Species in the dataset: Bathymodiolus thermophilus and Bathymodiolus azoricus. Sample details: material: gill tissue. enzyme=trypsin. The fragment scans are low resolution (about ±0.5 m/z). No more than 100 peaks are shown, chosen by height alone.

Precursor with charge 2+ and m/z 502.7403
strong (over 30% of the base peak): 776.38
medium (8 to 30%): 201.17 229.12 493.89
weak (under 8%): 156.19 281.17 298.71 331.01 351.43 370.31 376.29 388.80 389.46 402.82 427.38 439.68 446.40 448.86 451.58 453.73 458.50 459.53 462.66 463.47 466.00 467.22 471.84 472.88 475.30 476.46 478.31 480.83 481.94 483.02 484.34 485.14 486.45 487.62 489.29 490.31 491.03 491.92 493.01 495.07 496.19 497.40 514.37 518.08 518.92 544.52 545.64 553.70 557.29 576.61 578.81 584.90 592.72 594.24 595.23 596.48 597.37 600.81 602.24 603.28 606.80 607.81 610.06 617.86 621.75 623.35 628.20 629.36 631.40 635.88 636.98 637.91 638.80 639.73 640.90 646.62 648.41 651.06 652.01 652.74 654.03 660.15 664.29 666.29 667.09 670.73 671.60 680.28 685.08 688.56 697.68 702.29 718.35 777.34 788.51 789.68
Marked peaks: 629.36: y5, 776.38: y6 +F, 388.80: y6^2+, 229.12: b2 +DI, 491.03: b4 +FD, 496.19: y4-H2O, 201.17: a2, 493.89: parent-H2O^2+, 491.92: b4 iso1, 777.34: y6 iso1
Top hit: DIFDYGFK - 0.90
Calculated mass: 1003.4651 Da; Mass error: +0.9 ppm; Explained intensity: 63%; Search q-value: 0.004; Measured neutral mass: 1003.466 Da